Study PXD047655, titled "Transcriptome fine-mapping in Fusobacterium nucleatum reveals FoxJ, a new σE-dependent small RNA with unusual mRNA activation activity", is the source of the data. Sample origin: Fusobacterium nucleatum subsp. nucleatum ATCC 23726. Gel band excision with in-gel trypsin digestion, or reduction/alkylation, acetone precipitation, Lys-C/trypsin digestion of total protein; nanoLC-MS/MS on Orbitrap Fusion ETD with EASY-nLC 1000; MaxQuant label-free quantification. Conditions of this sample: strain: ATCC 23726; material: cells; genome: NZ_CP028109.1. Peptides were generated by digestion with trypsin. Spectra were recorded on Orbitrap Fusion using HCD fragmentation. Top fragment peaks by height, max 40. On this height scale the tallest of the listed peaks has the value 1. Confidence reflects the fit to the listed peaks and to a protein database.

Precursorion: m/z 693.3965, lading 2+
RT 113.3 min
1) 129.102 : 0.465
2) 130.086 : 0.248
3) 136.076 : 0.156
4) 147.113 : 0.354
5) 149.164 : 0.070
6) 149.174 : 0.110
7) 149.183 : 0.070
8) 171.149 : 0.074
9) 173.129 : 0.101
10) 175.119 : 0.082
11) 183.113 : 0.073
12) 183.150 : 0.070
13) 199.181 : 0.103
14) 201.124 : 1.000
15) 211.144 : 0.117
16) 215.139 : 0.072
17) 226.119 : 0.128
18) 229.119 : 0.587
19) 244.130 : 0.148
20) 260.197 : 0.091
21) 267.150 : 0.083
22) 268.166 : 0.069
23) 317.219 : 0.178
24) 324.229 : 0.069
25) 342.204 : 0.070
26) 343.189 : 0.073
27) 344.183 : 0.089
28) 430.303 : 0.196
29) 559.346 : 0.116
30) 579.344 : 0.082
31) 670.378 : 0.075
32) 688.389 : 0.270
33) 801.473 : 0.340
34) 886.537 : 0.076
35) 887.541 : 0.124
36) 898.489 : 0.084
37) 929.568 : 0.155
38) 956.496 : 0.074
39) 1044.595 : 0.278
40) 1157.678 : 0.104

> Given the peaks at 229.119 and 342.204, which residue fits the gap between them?
It works out to 113.085, which fits leucine or isoleucine (L/I) (residue mass 113.084).

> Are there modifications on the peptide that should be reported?
No.

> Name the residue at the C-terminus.
Lysine, written K.

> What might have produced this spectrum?
DLLDKIEELGIK
Confidence in the match: very strong, 99%

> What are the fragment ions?
129.102 (y1-18) | 130.086 (y1-17) | 147.113 (y1) | 201.124 (a2) | 229.119 (b2) | 244.130 (internal DK) | 260.197 (y2) | 317.219 (y3) | 342.204 (b3) | 430.303 (y4) | 559.346 (y5) | 579.344 (y10^2) | 670.378 (y6-18) | 688.389 (y6) | 801.473 (y7) | 929.568 (y8) | 956.496 (b8) | 1044.595 (y9) | 1157.678 (y10)

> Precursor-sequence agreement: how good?
From the calculated m/z, 693.3979, an error of -2.1 ppm follows.

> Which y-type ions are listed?
y1, y2, y3, y4, y5, y6, y7, y8, y9 and y10.

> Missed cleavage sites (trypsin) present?
No cut occurred after K5, so the count is 1.